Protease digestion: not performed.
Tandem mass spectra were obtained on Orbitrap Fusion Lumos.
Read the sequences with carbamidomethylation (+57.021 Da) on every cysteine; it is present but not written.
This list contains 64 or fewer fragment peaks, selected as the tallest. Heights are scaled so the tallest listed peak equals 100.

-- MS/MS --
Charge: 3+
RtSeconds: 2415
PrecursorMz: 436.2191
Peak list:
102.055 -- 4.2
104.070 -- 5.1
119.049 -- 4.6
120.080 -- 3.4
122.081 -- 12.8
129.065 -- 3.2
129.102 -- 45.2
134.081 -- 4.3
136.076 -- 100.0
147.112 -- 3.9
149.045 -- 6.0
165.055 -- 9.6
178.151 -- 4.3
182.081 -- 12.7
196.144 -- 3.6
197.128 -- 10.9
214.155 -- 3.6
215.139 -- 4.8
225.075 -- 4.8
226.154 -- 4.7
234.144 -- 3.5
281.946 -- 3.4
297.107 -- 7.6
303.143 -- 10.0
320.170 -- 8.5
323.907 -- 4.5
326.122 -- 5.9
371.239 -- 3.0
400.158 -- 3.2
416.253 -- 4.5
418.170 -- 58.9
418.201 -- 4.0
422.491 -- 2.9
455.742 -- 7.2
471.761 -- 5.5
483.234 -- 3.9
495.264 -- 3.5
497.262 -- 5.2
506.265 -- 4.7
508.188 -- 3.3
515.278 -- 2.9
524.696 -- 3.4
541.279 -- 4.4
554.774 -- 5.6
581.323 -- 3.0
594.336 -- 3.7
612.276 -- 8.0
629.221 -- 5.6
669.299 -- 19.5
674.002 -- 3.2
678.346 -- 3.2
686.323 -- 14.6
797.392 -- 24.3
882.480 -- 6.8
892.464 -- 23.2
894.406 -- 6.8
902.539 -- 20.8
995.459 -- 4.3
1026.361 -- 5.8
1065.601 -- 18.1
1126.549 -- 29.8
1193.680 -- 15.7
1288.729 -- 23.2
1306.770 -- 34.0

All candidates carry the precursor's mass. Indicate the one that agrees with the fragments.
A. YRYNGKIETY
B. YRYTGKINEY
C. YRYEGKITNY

Answer: C, YRYEGKITNY. The counts of b and y ions that match are 3 for A, 4 for B and 8 for C.

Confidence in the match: confident, 99%
Annotation:
m/z 182.081: y1
m/z 320.170: b2
m/z 483.234: b3
m/z 612.276: b4
m/z 669.299: b5
m/z 797.392: b6
m/z 455.742: b7++
m/z 506.265: b8++
m/z 678.346: y6-NH3
m/z 1126.549: y9-NH3
m/z 303.143: b2-NH3
m/z 892.464: b7-H2O
m/z 497.262: b8-H2O++
m/z 554.774: b9-NH3++
m/z 102.055: Imm-E
m/z 136.076: Imm-Y